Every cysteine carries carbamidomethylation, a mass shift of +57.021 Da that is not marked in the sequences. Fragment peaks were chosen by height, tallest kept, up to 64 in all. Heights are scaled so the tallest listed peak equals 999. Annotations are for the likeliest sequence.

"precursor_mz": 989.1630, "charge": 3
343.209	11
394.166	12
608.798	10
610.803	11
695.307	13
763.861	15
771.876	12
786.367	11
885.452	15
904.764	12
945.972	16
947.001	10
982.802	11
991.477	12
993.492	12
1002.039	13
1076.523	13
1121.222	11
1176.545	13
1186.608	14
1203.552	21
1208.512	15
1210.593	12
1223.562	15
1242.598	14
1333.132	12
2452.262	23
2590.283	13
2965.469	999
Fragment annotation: y10 1076.523 | y16^2+ 885.452 | y18^2+ +SE 993.492 | b18^2+ 1002.039 | prec 2965.469
Peptide matches: {"LTYHPGPLTSEGTWVIHLPMSSDDIAK": 0.60}
Observed mass: 2964.467 Da

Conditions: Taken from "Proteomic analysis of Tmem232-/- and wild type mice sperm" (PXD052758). The specimen is from Mus musculus. Recorded for this sample: material: sperm from caudal epididymis; time: 8 weeks old; multiplexed genotypes: Tmem232 knockout and wild type. Proteolysis was carried out with trypsin. Analysis was carried out on timsTOF Pro. Where isotope peaks gave a fragment's charge, it was converted to its singly charged m/z.